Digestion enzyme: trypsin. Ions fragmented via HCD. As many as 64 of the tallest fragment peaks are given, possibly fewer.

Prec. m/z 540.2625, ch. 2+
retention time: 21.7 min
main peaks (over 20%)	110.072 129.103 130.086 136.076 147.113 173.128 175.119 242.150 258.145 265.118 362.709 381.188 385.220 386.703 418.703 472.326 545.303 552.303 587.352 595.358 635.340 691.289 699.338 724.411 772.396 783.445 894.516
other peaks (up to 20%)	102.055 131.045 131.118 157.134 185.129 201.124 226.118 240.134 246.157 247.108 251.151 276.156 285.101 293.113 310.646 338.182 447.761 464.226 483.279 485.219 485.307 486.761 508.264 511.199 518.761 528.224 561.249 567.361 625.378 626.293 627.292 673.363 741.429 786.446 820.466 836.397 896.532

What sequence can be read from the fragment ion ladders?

Precursor m/z 540.2625 at 2+ works out to 1078.510 Da neutral mass.

Here is the y series, read from the C-terminus and starting from water plus a proton (19.018):
y1 147.113: +128.095 = K
y2 276.156: +129.043 = E
y4 552.303: +276.147 = a gap, perhaps L/I + Y
y5 699.338: +147.035 = M(+15.99)
y6 836.397: +137.059 = H
From the last y ion to the whole peptide (MH+): 243.12 = a gap, perhaps D + K, or G + W, or R + S

b series (read from the N-terminus; start 1.007, a proton):
b1 131.045: +130.038 = S with the terminal +43.01
b3 381.188: +250.143 = a gap, perhaps H + L/I
b4 528.224: +147.036 = M(+15.99)
b5 691.289: +163.065 = Y
Whole peptide (MH+, less water) minus the last b ion: 370.22 = unidentified residues

Given the precursor mass, the b ion at 131.045 and the y ion at 836.397 break bonds that are 113.08 apart: L/I
Given the precursor mass, the b ion at 691.289 and the y ion at 276.156 break bonds that are 113.08 apart: L/I

The peptide assignment is [+43.0058]-SLHM[+15.9949]YLEK, for which the calculated mass is 1078.512 Da. These steps cannot tell L from I.

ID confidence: 0.90
Interpreted peaks:
- imm E, 102.06
- imm H, 110.07
- y(1)-H2O, 129.10
- y(1)-NH3, 130.09
- b(1), 131.05
- imm Y, 136.08
- y(1), 147.11
- b(2)-H2O, 226.12
- y(2)-H2O, 258.15
- y(2), 276.16
- b(3), 381.19
- y(6)-CH4SO 2+, 386.70
- y(6) 2+, 418.70
- b(4)-CH4SO, 464.23
- precursor-CH4SO 2+, 508.26
- b(4), 528.22
- y(4), 552.30
- int LHM[+15.9949]Y, 561.25
- b(5)-CH4SO, 627.29
- y(5)-CH4SO, 635.34
- b(5), 691.29
- y(5), 699.34
- y(6)-CH4SO, 772.40
- y(6), 836.40